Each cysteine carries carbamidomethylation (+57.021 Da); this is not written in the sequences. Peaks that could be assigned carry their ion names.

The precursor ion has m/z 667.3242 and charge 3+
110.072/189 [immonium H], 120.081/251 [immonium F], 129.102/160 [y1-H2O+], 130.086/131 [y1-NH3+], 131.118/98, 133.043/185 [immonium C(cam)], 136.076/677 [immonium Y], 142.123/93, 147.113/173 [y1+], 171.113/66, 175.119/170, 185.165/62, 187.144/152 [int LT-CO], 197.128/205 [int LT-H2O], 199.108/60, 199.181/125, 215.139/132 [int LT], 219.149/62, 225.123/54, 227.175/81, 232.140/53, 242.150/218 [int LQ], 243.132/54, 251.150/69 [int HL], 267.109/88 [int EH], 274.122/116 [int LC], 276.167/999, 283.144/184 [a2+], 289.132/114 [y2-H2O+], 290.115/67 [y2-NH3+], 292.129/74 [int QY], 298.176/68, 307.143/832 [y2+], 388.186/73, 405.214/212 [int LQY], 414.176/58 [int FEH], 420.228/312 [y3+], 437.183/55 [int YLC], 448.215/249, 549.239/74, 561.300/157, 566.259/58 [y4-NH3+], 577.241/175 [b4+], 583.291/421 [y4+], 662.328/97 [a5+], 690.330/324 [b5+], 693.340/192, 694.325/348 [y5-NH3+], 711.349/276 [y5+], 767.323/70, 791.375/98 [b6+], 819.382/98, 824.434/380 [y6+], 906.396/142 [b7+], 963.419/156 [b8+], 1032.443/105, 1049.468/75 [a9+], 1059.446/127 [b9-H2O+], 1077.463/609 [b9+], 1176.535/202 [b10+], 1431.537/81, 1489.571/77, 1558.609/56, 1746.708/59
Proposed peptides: {"YFEHLTDGNVLQYLCK": "99%"}
Calculated mass: 1998.9509 Da
Error: -0.1 ppm
Share of listed intensity explained: 71%
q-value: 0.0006
Neutral mass: 1998.951 Da
Residues the ladder does not order: Y1-H4

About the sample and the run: Organisms in this study: Spodoptera frugiperda and Trichoplusia ni. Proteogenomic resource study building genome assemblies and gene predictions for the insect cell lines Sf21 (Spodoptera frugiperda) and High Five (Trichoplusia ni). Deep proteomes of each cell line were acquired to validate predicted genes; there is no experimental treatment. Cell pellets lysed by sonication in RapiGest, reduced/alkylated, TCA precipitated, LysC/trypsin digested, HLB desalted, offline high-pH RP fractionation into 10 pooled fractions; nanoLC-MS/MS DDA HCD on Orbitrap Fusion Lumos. Sample details: strain: Sf21; material: cells; extract: tryptic peptides, high pH reversed-phase prefractionated; method: MaxQuant Andromeda peak list, HCD FTMS. Cleavage enzyme: trypsin. Note that fragments of known charge are reported as if singly charged.